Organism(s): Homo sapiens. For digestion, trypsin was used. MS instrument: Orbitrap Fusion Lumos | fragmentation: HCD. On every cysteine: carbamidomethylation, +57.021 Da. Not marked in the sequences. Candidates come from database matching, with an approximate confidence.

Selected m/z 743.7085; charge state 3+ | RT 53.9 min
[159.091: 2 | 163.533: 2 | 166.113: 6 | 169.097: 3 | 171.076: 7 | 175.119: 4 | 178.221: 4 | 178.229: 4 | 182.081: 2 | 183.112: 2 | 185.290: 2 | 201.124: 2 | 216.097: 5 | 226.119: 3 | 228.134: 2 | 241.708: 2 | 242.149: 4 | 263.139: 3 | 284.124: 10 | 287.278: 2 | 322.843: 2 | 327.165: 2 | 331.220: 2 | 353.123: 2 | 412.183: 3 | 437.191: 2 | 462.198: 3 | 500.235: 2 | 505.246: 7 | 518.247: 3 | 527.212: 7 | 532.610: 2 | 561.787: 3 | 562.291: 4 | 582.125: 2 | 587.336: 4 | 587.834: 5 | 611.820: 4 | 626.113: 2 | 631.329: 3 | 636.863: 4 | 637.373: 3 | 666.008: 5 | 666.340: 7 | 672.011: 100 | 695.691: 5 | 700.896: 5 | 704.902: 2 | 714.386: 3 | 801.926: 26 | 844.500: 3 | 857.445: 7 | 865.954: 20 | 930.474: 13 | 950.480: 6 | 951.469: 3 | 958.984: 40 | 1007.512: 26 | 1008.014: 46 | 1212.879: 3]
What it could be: {"SGAPGEQDSQVSEILSALERR": 0.99}
PTMs: none
Molecular formula: C91H153N29O36
Error: +0.2 ppm
Matched intensity: 76%
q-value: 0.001
Protein's organism: Homo sapiens
Neutral mass: 2228.104 Da
Order not fixed by the main ion series: S1-G2, D8-S9, S12-I14, L15-E19
Labelled peaks:
[159.091: 2 = n/a | 163.533: 2 = n/a | 166.113: 6 = y2++ | 169.097: 3 = n/a | 171.076: 7 = n/a | 175.119: 4 = y1+ | 178.221: 4 = n/a | 178.229: 4 = n/a | 182.081: 2 = n/a | 183.112: 2 = n/a | 185.290: 2 = n/a | 201.124: 2 = n/a | 216.097: 5 = b3+ | 226.119: 3 = GAP internal | 228.134: 2 = n/a | 241.708: 2 = n/a | 242.149: 4 = n/a | 263.139: 3 = n/a | 284.124: 10 = PGE internal | 287.278: 2 = n/a | 322.843: 2 = n/a | 327.165: 2 = n/a | 331.220: 2 = y2+ | 353.123: 2 = n/a | 412.183: 3 = PGEQ internal | 437.191: 2 = n/a | 462.198: 3 = n/a | 500.235: 2 = n/a | 505.246: 7 = n/a | 518.247: 3 = n/a | 527.212: 7 = PGEQD internal | 532.610: 2 = n/a | 561.787: 3 = n/a | 562.291: 4 = n/a | 582.125: 2 = n/a | 587.336: 4 = y10++ | 587.834: 5 = y10++ isotope | 611.820: 4 = n/a | 626.113: 2 = n/a | 631.329: 3 = n/a | 636.863: 4 = y11++ | 637.373: 3 = n/a | 666.008: 5 = n/a | 666.340: 7 = n/a | 672.011: 100 = y18+++ | 695.691: 5 = y19+++ | 700.896: 5 = y12++ | 704.902: 2 = n/a | 714.386: 3 = y6-NH3+ | 801.926: 26 = y14++ | 844.500: 3 = y7+ | 857.445: 7 = y15-NH3++ | 865.954: 20 = y15++ | 930.474: 13 = y16++ | 950.480: 6 = y17-NH3++ | 951.469: 3 = n/a | 958.984: 40 = y17++ | 1007.512: 26 = y18++ | 1008.014: 46 = y18++ isotope | 1212.879: 3 = n/a]